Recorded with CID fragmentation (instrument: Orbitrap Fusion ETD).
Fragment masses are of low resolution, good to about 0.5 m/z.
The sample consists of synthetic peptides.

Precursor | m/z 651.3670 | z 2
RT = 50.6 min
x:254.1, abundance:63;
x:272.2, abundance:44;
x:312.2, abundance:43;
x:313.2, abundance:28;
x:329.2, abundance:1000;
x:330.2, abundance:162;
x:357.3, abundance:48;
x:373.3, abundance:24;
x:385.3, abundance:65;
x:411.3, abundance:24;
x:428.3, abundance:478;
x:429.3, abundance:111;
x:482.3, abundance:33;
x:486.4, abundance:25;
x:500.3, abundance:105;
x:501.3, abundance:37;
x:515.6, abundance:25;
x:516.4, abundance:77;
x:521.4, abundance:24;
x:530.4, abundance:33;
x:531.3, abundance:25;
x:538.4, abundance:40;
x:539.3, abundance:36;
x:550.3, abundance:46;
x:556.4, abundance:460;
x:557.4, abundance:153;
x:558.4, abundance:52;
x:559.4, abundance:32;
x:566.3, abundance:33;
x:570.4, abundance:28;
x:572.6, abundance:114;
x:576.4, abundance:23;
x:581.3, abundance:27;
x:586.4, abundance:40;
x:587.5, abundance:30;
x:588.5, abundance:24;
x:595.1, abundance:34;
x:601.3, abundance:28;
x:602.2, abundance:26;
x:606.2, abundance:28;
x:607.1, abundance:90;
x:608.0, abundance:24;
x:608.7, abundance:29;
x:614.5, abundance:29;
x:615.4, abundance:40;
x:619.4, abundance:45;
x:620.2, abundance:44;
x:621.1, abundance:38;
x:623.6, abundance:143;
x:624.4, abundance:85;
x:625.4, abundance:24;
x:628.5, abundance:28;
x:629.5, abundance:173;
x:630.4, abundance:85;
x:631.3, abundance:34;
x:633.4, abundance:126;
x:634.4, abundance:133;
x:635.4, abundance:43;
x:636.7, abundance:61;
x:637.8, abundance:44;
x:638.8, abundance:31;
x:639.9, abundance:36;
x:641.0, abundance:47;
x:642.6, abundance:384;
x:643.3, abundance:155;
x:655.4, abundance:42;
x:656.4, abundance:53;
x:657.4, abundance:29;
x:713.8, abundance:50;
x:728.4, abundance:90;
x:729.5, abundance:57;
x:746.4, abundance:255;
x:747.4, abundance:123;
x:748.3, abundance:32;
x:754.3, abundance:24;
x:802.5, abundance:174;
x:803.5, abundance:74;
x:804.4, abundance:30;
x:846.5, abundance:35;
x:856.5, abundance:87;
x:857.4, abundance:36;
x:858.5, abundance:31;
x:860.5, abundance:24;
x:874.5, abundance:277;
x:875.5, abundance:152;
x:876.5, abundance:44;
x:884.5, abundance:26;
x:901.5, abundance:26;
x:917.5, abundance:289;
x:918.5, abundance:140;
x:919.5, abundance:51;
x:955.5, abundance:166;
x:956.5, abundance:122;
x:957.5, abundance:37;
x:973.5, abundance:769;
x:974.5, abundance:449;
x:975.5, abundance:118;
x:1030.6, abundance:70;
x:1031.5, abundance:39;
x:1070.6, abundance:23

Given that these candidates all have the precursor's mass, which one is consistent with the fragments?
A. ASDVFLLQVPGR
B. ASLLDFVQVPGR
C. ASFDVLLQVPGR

B: ASLLDFVQVPGR.

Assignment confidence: 0.99
Matched peaks: 254.1 is b3-H2O, 272.2 is b3, 312.2 is y3-NH3, 329.2 is y3, 357.3 is a4, 385.3 is b4, 411.3 is y4-NH3, 428.3 is y4, 429.3 is y4 iso1, 482.3 is b5-H2O, 500.3 is b5, 501.3 is b5 iso1, 556.4 is y5, 557.4 is y5 iso1, 572.6 is y10++, 642.6 is p-H2O++, 655.4 is y6, 728.4 is b7-H2O, 746.4 is b7, 747.4 is b7 iso1, 802.5 is y7, 803.5 is y7 iso1, 856.5 is b8-H2O, 874.5 is b8, 875.5 is b8 iso1, 917.5 is y8, 918.5 is y8 iso1, 955.5 is b9-H2O, 973.5 is b9, 974.5 is b9 iso1, 1030.6 is y9, 1031.5 is y9 iso1, 1070.6 is b10